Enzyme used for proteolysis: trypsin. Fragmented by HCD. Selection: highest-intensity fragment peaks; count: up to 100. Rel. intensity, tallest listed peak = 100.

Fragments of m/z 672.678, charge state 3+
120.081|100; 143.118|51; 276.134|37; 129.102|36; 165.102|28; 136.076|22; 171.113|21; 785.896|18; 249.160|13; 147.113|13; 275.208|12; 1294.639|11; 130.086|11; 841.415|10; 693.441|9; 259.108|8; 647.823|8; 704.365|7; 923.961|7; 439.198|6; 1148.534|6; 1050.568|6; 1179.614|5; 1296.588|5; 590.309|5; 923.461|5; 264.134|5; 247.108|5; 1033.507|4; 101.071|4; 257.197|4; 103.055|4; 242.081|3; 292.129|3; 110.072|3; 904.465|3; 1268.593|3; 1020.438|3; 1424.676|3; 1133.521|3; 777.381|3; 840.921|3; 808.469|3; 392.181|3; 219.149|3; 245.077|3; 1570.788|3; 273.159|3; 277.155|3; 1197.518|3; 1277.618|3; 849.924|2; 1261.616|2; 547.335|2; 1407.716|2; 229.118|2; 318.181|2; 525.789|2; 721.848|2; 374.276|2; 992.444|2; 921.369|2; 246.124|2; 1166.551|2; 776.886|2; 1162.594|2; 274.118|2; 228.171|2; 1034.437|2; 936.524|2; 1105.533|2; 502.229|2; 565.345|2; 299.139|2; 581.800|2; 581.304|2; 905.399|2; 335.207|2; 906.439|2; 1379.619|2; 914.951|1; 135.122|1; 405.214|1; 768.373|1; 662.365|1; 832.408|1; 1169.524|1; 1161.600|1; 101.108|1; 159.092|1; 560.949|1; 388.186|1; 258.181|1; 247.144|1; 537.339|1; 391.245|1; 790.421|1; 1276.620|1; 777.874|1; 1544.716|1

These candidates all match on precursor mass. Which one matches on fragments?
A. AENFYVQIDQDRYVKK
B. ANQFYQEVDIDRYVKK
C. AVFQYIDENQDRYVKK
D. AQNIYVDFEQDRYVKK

C, peptide AVFQYIDENQDRYVKK.

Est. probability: 0.99
Matched peaks:
m/z 147.113: y1
m/z 275.208: y2
m/z 374.276: y3
m/z 537.339: y4
m/z 693.441: y5
m/z 808.469: y6
m/z 936.524: y7
m/z 1050.568: y8
m/z 525.789: y8 2+
m/z 1179.614: y9
m/z 590.309: y9 2+
m/z 1294.639: y10
m/z 647.823: y10 2+
m/z 1407.716: y11
m/z 704.365: y11 2+
m/z 1570.788: y12
m/z 785.896: y12 2+
m/z 849.924: y13 2+
m/z 923.461: y14 2+
m/z 171.113: b2
m/z 318.181: b3
m/z 129.102: y1-H2O
m/z 130.086: y1-NH3
m/z 257.197: y2-H2O
m/z 258.181: y2-NH3
m/z 1161.600: y9-H2O
m/z 1162.594: y9-NH3
m/z 581.304: y9-H2O 2+
m/z 581.800: y9-NH3 2+
m/z 1276.620: y10-H2O
m/z 1277.618: y10-NH3
m/z 776.886: y12-H2O 2+
m/z 777.381: y12-NH3 2+
m/z 840.921: y13-H2O 2+
m/z 841.415: y13-NH3 2+
m/z 914.951: y14-NH3 2+
m/z 143.118: a2
m/z 219.149: internal VF-CO
m/z 228.171: internal VK
m/z 229.118: internal ID
m/z 245.077: internal DE
m/z 247.144: internal VF
m/z 249.160: internal YI-CO
m/z 264.134: internal QY-CO
m/z 276.134: internal FQ
m/z 277.155: internal YI
m/z 292.129: internal QY
m/z 392.181: internal YID
m/z 405.214: internal QYI
m/z 439.198: internal FQY
m/z 547.335: internal RYVK
m/z 101.071: Q immonium
m/z 101.108: K immonium
m/z 120.081: F immonium
m/z 136.076: Y immonium
m/z 923.961: y14 2+ 13C